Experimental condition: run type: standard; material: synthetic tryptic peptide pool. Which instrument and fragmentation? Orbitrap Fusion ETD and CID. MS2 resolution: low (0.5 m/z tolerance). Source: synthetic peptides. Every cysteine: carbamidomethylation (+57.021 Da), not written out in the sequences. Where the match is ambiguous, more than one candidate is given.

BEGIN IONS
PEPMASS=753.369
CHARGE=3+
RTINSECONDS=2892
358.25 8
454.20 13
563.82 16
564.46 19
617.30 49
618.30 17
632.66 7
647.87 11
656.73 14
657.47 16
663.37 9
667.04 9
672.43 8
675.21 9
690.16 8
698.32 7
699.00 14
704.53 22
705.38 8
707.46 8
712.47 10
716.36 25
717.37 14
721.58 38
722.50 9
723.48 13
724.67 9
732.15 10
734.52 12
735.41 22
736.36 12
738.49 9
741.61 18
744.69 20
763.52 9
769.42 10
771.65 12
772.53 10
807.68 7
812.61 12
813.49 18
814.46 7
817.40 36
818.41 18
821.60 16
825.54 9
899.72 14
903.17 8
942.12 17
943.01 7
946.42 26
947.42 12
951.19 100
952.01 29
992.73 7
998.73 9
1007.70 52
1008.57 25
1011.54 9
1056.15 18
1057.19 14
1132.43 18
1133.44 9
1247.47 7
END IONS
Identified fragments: 454.20 = y3 +CFK | 617.30 = y4 +Y | 716.36 = y5 +V | 817.40 = y6 +T | 946.42 = y7 +E | 1132.43 = y9 +GE | 1247.47 = y10 +D | 951.19 = y15(2+) | 1007.70 = y16(2+) +L | 1056.15 = y17(2+) +P | 358.25 = b3 +FPL | 712.47 = b6 +PRT | 825.54 = b7 +I | 1011.54 = b8 +W | 563.82 = b9(2+) +D | 721.58 = b12(2+) +GEE | 821.60 = b14(2+) +TV | 903.17 = b15(2+) +Y | 698.32 = y5-H2O | 942.12 = y15-H2O(2+) | 647.87 = b11-H2O(2+) | 812.61 = b14-H2O(2+) | 618.30 = y4 isotope | 818.41 = y6 isotope | 947.42 = y7 isotope | 1133.44 = y9 isotope
Match: FPLPRTIWDGEETVYCFK
Reliability: 0.99
Molecular formula: C106H152N24O29S; Monoisotopic mass: 2257.0878 Da; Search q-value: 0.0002; Order not fixed by the main ion series: P4-T6, G10-E11, C16-K18